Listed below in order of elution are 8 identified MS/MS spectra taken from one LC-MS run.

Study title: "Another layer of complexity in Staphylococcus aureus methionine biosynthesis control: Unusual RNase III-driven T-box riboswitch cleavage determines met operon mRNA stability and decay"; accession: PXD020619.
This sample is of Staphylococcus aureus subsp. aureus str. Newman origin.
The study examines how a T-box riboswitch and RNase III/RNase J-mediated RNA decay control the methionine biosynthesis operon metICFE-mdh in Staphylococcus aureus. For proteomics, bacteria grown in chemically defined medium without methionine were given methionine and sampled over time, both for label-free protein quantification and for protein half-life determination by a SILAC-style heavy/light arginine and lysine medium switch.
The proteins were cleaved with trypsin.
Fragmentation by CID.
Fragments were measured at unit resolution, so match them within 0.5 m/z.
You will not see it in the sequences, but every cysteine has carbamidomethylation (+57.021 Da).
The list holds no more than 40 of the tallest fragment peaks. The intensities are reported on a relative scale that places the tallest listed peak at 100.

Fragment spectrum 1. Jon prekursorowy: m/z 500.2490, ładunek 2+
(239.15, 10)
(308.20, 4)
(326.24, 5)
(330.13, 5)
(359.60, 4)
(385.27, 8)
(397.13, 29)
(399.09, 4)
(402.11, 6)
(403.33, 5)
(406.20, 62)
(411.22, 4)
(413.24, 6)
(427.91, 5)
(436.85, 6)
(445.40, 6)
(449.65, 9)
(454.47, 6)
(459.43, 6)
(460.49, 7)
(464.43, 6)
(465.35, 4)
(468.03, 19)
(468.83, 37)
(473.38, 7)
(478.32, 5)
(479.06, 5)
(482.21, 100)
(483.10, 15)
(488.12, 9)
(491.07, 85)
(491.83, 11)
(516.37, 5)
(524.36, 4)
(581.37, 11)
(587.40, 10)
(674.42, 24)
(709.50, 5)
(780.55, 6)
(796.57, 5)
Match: TSHSAIMSR(+10.01)
P(correct): 0.99
Other possibilities: -
Mass error: -0.8 ppm | Share of listed intensity explained: 37% | Precursor neutral mass: 998.483 Da
Explained peaks: {"p-H2O^2": 491.07, "y_7^2": 406.20, "y_6": 674.42, "y_5": 587.40, "y_8^2": 449.65, "b_4": 413.24, "b_3": 326.24, "y_4": 516.37, "b_3-H2O": 308.20}

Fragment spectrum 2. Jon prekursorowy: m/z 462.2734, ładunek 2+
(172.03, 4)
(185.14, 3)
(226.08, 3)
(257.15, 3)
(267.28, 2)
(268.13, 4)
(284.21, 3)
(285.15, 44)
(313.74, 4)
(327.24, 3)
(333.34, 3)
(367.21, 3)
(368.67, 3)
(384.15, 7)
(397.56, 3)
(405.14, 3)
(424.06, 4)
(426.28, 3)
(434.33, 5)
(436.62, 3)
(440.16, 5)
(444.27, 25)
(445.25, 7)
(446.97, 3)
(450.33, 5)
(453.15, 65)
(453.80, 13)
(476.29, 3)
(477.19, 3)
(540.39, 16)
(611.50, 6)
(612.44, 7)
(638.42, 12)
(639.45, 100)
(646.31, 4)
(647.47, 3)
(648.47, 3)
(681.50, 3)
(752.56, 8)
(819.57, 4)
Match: NGIVNVTAK(+8.01)
P(correct): 0.99
Other possibilities: -
Mass error: -0.5 ppm | Share of listed intensity explained: 64% | Taxon: Staphylococcus aureus | Precursor neutral mass: 922.532 Da
Explained peaks: {"y_6": 639.45, "p-H2O^2": 453.15, "b_3": 285.15, "y_5": 540.39, "b_4": 384.15, "b_2": 172.03, "b_3-NH3": 268.13, "y_3": 327.24, "b_4-NH3": 367.21, "y_2": 226.08, "y_4": 426.28, "a_3": 257.15, "b_3-H2O": 267.28}

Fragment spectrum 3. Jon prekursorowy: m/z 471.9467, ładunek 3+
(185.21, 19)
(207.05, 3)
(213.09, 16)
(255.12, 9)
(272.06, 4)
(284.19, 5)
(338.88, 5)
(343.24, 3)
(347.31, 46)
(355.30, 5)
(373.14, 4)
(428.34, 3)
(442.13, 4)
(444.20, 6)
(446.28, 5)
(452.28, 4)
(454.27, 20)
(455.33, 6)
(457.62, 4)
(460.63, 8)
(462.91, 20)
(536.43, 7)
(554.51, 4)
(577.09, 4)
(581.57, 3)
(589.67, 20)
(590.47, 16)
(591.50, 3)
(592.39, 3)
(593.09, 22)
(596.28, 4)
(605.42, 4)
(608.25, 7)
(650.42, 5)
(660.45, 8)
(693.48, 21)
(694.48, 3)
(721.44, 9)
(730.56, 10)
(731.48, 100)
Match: NDLK(+8.01)EIPQLVTK(+8.01)
P(correct): 0.99
Other possibilities: -
Mass error: -1.9 ppm | Share of listed intensity explained: 32% | Taxon: Staphylococcus aureus | Precursor neutral mass: 1412.818 Da
Explained peaks: {"y_6^2": 347.31, "y_10^2": 593.09, "y_6": 693.48, "b_2-NH3": 213.09, "b_6": 721.44, "y_9^2": 536.43, "b_5": 608.25, "y_3": 355.30, "y_11^2": 650.42, "y_6 M+1": 694.48, "b_3": 343.24}

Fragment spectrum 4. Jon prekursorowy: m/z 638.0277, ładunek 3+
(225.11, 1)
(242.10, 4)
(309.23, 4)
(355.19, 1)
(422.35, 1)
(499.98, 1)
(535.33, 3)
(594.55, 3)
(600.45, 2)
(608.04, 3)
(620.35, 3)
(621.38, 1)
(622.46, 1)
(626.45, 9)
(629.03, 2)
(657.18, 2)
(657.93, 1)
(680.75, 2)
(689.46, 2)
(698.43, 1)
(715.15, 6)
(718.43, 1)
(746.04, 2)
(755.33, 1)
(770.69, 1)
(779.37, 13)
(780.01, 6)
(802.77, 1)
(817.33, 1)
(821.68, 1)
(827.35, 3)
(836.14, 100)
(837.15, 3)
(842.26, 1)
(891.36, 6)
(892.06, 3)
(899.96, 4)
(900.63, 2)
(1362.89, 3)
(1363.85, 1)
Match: LQLEDVSENK(+8.01)NVIIPGK(+8.01)
P(correct): 0.99
Other possibilities: -
Mass error: -1.8 ppm | Share of listed intensity explained: 69% | Precursor neutral mass: 1911.061 Da
Explained peaks: {"y_15^2": 836.14, "y_14^2": 779.37, "y_13^2": 715.15, "b_2": 242.10, "y_16^2": 899.96, "y_3": 309.23, "y_5": 535.33, "y_11^2": 608.04, "b_12^2": 689.46, "y_16^3": 600.45, "y_12^2": 657.18}

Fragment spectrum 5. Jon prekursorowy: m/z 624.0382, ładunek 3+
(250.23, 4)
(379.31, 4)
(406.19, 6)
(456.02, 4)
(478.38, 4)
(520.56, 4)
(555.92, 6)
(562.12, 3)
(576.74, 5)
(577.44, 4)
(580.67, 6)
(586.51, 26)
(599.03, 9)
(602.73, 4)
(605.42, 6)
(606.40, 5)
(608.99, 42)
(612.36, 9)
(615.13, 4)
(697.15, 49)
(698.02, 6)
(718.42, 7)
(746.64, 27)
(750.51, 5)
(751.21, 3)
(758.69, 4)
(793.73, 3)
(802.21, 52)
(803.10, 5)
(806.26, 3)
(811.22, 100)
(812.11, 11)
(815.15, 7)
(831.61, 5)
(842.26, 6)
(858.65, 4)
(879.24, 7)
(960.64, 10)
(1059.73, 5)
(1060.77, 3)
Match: LK(+8.01)EVPVHVELISYISK(+8.01)
P(correct): 0.99
Other possibilities: -
Mass error: -1.0 ppm | Share of listed intensity explained: 71% | Taxon: Staphylococcus aureus | Precursor neutral mass: 1869.093 Da
Explained peaks: {"y_14^2": 811.22, "y_14-H2O^2": 802.21, "y_12^2": 697.15, "y_13^2": 746.64, "y_15^3": 586.51, "y_8": 960.64, "y_10^2": 599.03, "y_15^2": 879.24, "y_6": 718.42, "b_14^2": 815.15, "y_5": 605.42, "y_9": 1059.73, "y_7": 831.61, "b_13^2": 758.69, "b_2": 250.23, "b_9^2": 520.56, "b_4": 478.38, "b_3": 379.31, "b_15^2": 858.65, "b_8^2": 456.02, "y_9 M+1": 1060.77}

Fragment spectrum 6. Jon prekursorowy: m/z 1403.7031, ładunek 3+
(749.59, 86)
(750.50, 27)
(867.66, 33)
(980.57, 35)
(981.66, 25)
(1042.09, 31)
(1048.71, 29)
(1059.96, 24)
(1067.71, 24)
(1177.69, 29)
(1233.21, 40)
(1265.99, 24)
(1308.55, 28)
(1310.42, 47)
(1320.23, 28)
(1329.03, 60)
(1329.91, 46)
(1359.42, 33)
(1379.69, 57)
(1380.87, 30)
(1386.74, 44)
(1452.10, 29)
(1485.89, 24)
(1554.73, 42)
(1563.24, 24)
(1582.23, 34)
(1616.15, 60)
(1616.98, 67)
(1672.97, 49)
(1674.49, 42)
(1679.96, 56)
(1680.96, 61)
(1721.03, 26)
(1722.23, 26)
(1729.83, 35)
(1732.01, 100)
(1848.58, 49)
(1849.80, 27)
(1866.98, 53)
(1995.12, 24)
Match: VTNSITHNISQNEDK(+8.01)ISQVVQWSNVAMEIADK(+8.01)WQNR(+10.01)
P(correct): 0.90
Other possibilities: -
Mass error: -1.1 ppm | Share of listed intensity explained: 39% | Taxon: Staphylococcus aureus | Precursor neutral mass: 4208.087 Da
Explained peaks: {"y_5": 749.59, "y_14 M+1": 1680.96, "y_22^2": 1329.03, "y_11": 1379.69, "y_14": 1679.96, "b_9": 980.57, "b_8": 867.66, "y_11 M+1": 1380.87, "y_9": 1177.69, "y_8": 1048.71, "y_10": 1308.55, "y_5 M+1": 750.50, "b_9 M+1": 981.66, "y_26-H2O^2 or y_26-NH3^2": 1563.24, "b_10": 1067.71, "b_22^2": 1265.99}

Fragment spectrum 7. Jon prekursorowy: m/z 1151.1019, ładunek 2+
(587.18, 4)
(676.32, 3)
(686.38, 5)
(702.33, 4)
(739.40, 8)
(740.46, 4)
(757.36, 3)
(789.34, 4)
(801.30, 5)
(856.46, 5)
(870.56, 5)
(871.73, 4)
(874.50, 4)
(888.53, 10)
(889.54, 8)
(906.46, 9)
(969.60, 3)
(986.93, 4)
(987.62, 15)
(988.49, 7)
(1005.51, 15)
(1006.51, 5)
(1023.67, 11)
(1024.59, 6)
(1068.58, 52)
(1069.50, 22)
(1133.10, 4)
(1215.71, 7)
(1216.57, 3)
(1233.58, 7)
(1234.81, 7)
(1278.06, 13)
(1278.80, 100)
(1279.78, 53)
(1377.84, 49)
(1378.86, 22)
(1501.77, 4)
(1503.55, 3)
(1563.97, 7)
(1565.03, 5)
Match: SLMSSTMSVVPIPGLDFGVDLK(+8.01)
P(correct): 0.90
Other possibilities: -
Mass error: +0.2 ppm | Share of listed intensity explained: 77% | Taxon: Staphylococcus aureus | Precursor neutral mass: 2300.189 Da
Explained peaks: {"y_12": 1278.80, "y_12 M+1": 1279.78, "y_10": 1068.58, "y_13": 1377.84, "y_10 M+1": 1069.50, "y_13 M+1": 1378.86, "b_10-H2O": 1005.51, "b_10": 1023.67, "b_9-H2O": 906.46, "y_14^2": 739.40, "b_12": 1233.58, "y_15": 1563.97, "b_12-H2O": 1215.71, "b_10 M+1": 1024.59, "y_6": 686.38, "y_7": 801.30, "y_15 M+1": 1565.03, "b_10-H2O M+1": 1006.51, "b_12-H2O M+1": 1216.57}

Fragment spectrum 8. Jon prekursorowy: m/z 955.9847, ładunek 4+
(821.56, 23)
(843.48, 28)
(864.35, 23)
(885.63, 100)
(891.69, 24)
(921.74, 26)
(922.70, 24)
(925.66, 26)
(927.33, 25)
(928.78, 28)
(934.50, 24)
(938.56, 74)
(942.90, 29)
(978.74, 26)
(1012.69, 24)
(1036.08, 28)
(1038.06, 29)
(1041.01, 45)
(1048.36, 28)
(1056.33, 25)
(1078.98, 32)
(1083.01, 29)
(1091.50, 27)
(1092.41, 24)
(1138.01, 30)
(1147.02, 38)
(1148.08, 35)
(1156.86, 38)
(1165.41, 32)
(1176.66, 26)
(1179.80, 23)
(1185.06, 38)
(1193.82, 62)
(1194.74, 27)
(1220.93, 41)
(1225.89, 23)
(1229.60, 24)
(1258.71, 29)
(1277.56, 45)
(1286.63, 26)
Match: EK(+8.01)DDNDLSILVGGAGFTGVEFLGELTDR(+10.01)IPELCSK(+8.01)
P(correct): 0.90
Other possibilities: -
Mass error: +0.3 ppm | Share of listed intensity explained: 21% | Taxon: Staphylococcus aureus | Precursor neutral mass: 3819.910 Da
Explained peaks: {"y_21^2": 1193.82, "y_18^2": 1041.01, "y_20^2": 1165.41, "y_26^3": 928.78, "y_19^2": 1091.50, "y_24^2": 1286.63, "y_17^2": 1012.69, "y_22^2": 1229.60}